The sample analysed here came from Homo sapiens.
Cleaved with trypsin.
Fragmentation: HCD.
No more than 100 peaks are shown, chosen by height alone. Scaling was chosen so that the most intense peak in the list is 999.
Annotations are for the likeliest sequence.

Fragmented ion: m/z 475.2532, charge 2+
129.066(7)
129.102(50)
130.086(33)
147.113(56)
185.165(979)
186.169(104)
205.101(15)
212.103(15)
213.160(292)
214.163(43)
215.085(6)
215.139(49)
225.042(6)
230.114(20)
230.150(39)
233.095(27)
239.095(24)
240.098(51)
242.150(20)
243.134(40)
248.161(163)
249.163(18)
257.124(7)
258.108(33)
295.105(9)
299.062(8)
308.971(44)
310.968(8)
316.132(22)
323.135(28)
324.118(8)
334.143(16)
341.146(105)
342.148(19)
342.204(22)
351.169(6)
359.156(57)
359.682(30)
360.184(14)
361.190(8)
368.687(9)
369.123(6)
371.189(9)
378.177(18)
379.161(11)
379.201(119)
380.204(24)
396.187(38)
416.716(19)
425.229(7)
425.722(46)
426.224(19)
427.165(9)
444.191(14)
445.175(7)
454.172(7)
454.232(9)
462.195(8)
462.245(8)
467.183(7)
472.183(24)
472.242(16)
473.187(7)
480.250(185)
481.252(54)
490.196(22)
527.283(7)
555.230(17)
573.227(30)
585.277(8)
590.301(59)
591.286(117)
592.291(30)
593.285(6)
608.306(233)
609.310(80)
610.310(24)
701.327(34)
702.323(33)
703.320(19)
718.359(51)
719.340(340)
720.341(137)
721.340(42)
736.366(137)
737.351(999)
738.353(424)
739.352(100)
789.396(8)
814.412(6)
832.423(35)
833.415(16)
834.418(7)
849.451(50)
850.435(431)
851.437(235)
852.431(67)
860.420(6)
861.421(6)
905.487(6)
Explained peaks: [(147.113, "y1"), (248.161, "y2"), (379.201, "y3"), (480.250, "y4"), (608.306, "y5"), (737.351, "y6"), (850.435, "y7"), (425.722, "y7++"), (213.160, "b2"), (342.204, "b3"), (129.102, "y1-H2O"), (130.086, "y1-NH3"), (230.150, "y2-H2O"), (361.190, "y3-H2O"), (590.301, "y5-H2O"), (591.286, "y5-NH3"), (719.340, "y6-H2O"), (832.423, "y7-H2O"), (833.415, "y7-NH3"), (416.716, "y7-H2O++"), (185.165, "a2"), (205.101, "internal TM-CO"), (212.103, "internal QT-H2O"), (215.085, "internal TM-H2O"), (215.139, "internal LQ(deam)-CO"), (230.114, "internal QT"), (233.095, "internal TM"), (243.134, "internal LQ(deam)"), (258.108, "internal Q(deam)Q"), (316.132, "internal TMT-H2O"), (334.143, "internal TMT"), (341.146, "internal Q(deam)QT-H2O"), (359.156, "internal Q(deam)QT"), (472.242, "internal LQ(deam)QT"), (490.196, "internal Q(deam)QTM"), (186.169, "a2 isotope"), (214.163, "b2 isotope"), (249.163, "y2 isotope"), (342.148, "internal Q(deam)QT-H2O isotope"), (380.204, "y3 isotope"), (426.224, "y7++ isotope"), (481.252, "y4 isotope"), (592.291, "y5-NH3 isotope"), (609.310, "y5 isotope"), (610.310, "y5 2nd isotope"), (720.341, "y6-H2O isotope"), (721.340, "y6-H2O 2nd isotope"), (738.353, "y6 isotope"), (739.352, "y6 2nd isotope"), (834.418, "y7-NH3 isotope"), (851.437, "y7 isotope")]
Peptide call: VLQ(deam)QTMTK (prob. 0.99)
Mods: deamidation on Q3; Chemical formula: C40H72N10O14S; Calculated monoisotopic mass: 948.4950 Da; Error: -3.3 ppm; Explained intensity: 86%; Cleavages seen: 7 of 7; Protein: Mitochondrial genome maintenance exonuclease 1 (MGME1, Q9BQP7); Position in protein: 136-143; Precursor neutral mass: 948.492 Da; Order taken from the database: none